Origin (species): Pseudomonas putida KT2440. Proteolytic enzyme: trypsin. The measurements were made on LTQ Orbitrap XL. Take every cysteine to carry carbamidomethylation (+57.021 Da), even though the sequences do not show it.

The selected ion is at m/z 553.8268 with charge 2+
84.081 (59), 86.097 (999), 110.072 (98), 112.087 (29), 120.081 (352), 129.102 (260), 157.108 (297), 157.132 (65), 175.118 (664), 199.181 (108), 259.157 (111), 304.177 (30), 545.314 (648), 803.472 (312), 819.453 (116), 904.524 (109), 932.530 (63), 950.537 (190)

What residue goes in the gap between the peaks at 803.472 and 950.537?
The difference is 147.065, which corresponds to phenylalanine (F), residue mass 147.068.

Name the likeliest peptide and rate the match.
RFPVATFIR
Confidence in the match: 99%

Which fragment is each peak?
175.118 y1, 803.472 y7, 950.537 y8, 304.177 b2, 819.453 b7, 932.530 b8, 157.108 y1-H2O, 545.314 parent-NH3++, 86.097 Imm-L/I, 112.087 Imm-R-NH3, 120.081 Imm-F

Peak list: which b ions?
b2, b7 and b8.

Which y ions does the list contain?
y1, y7 and y8.

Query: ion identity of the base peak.
What appears at m/z 86.097 is Imm-L/I, namely the immonium ion of leucine or isoleucine.

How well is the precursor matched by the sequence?
Theory gives m/z 553.8271; the error is then -0.5 ppm.